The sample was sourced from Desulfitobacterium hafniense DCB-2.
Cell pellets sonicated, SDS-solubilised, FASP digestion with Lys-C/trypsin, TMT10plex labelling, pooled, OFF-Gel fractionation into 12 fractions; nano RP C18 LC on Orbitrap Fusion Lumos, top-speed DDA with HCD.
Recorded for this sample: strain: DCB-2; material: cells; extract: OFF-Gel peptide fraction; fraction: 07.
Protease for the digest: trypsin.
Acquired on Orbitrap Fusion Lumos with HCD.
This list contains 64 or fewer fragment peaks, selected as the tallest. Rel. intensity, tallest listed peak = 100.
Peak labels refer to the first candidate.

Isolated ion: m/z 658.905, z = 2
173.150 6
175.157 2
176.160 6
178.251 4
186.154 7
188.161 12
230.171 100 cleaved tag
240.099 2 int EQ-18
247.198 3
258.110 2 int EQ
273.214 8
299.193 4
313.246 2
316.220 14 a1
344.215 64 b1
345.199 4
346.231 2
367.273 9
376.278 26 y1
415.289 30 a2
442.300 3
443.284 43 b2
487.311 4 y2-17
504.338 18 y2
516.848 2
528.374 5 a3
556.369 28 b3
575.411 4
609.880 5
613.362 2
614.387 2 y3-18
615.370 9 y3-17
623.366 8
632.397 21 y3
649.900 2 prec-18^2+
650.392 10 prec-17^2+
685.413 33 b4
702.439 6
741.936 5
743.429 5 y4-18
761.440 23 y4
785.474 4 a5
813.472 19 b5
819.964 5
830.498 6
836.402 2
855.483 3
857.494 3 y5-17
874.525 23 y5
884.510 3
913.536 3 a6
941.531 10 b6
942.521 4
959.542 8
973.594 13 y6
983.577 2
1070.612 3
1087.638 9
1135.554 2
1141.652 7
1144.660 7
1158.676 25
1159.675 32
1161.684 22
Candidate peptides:
  (+229.16)-NVLEQQK(+229.16), probability 99%
Mods: a TMT 6/10/11-plex tag on the N-terminus and a TMT 6/10/11-plex tag on K7
Calculated monoisotopic mass: 1315.7865 Da
Intensity explained: 68%
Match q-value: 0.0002
Species: Desulfitobacterium hafniense